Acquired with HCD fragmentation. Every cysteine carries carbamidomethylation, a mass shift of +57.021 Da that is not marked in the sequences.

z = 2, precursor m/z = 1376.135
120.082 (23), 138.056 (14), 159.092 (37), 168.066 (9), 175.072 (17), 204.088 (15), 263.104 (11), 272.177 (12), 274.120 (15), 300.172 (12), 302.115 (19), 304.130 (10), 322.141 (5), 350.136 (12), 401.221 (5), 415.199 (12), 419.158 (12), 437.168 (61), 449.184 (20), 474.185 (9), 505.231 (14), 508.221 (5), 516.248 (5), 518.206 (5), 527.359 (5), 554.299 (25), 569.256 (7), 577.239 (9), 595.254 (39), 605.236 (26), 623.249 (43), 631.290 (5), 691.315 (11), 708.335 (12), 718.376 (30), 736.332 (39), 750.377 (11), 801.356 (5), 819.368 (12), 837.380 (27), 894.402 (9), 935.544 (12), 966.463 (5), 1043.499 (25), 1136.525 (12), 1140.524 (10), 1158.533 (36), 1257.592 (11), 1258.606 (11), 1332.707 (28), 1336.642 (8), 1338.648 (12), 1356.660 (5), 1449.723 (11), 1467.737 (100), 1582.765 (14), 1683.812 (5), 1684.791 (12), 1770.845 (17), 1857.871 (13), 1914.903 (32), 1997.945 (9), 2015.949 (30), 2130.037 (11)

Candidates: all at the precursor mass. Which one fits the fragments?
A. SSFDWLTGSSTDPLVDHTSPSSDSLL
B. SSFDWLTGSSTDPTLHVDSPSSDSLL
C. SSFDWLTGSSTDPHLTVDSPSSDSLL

Answer: A
Totals of matched b and y ions: 17 for A, 15 for B and 15 for C.

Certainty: almost certain, 99%
Explained peaks:
120.082 imm(F)
159.092 imm(W)
175.072 b2
263.104 internal FD
272.177 internal WL-CO
274.120 internal DW-CO
300.172 internal WL
302.115 internal DW
304.130 b3-H2O
322.141 b3
350.136 internal SFD
401.221 internal WLT
415.199 internal DWL
419.158 b4-H2O
437.168 b4
449.184 internal FDW
474.185 internal PSSDS
516.248 internal DWLT
595.254 a5
605.236 b5-H2O
623.249 b5
708.335 a6
736.332 b6
819.368 b7-H2O
837.380 b7
894.402 b8
1043.499 y10
1140.524 y11-H2O
1158.533 y11
1257.592 y12
1258.606 y12 isotope
1449.723 y14-H2O
1467.737 y14
1582.765 y15
1683.812 y16
1770.845 y17
1857.871 y18
1914.903 y19
1997.945 y20-H2O
2015.949 y20